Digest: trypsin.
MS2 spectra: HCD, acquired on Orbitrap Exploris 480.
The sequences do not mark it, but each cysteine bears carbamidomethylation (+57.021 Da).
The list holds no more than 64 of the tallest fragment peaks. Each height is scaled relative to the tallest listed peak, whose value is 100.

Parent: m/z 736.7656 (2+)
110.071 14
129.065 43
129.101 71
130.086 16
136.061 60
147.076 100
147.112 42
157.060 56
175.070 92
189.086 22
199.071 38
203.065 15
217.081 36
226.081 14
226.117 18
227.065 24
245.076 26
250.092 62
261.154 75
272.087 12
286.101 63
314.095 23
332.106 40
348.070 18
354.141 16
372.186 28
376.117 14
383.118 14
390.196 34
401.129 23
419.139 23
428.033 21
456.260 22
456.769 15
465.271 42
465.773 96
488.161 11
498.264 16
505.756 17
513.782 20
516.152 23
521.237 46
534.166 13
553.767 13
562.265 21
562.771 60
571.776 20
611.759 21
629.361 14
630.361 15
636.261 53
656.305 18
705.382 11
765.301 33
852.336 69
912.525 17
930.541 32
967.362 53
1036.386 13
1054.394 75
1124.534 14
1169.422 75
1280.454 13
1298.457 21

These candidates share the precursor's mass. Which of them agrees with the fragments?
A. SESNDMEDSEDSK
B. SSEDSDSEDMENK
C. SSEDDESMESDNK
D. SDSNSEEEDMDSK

Candidate B: SSEDSDSEDMENK.

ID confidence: near certain
Assigned peaks:
* 147.112 = y_1
* 261.154 = y_2
* 390.196 = y_3
* 521.237 = y_4
* 636.261 = y_5
* 765.301 = y_6
* 852.336 = y_7
* 967.362 = y_8
* 1054.394 = y_9
* 1169.422 = y_10
* 1298.457 = y_11
* 175.070 = b_2
* 419.139 = b_4
* 129.101 = y_1-H2O
* 130.086 = y_1-NH3
* 372.186 = y_3-H2O
* 1036.386 = y_9-H2O
* 1280.454 = y_11-H2O
* 157.060 = b_2-H2O
* 286.101 = b_3-H2O
* 401.129 = b_4-H2O
* 488.161 = b_5-H2O
* 147.076 = a_2
* 189.086 = SE-CO internal
* 199.071 = SE-H2O internal
* 203.065 = DS internal
* 217.081 = SE internal
* 227.065 = ED-H2O internal
* 245.076 = ED internal
* 314.095 = SED-H2O internal
* 332.106 = SED internal
* 376.117 = EDM internal